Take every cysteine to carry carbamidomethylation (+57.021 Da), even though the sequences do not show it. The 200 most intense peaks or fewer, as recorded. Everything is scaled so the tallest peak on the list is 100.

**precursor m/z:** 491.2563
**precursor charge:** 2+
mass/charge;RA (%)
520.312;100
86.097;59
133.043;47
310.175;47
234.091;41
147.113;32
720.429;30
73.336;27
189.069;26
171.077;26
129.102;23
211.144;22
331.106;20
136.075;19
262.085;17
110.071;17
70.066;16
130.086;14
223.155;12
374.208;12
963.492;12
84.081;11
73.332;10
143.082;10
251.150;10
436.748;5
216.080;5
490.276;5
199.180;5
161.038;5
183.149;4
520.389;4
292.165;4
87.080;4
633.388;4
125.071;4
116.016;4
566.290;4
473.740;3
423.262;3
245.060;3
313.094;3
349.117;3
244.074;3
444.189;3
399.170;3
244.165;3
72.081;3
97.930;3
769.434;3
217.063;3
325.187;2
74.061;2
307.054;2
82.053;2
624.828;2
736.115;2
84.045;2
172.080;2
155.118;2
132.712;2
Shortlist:
1) CTSIPLYK 99%
Mods: only the fixed ones
Precursor mass error: -2.1 ppm
Explained intensity: 69%
Backbone bonds with an ion: 6 of 7
Species: Nematostella vectensis
Measured neutral mass: 980.498 Da
Ion assignments: 520.312: y4, 86.097: imm(L/I), 133.043: a1, 310.175: y2, 234.091: a2, 147.113: y1, 720.429: y6, 129.102: y1-H2O, 211.144: int IP, 331.106: b3-H2O, 136.075: imm(Y), 262.085: b2, 70.066: imm(P), 130.086: y1-NH3, 374.208: int PLY, 84.081: imm(K-NH3), 183.149: int IP-CO, 292.165: y2-H2O, 423.262: y3, 349.117: b3, 244.074: b2-H2O, 444.189: b4-H2O, 74.061: imm(T)

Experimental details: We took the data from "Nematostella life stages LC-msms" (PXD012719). Organism of origin: Nematostella vectensis. Digestion: trypsin. Instrument | Q Exactive. The software merged each recognised isotope cluster into one peak at charge 1.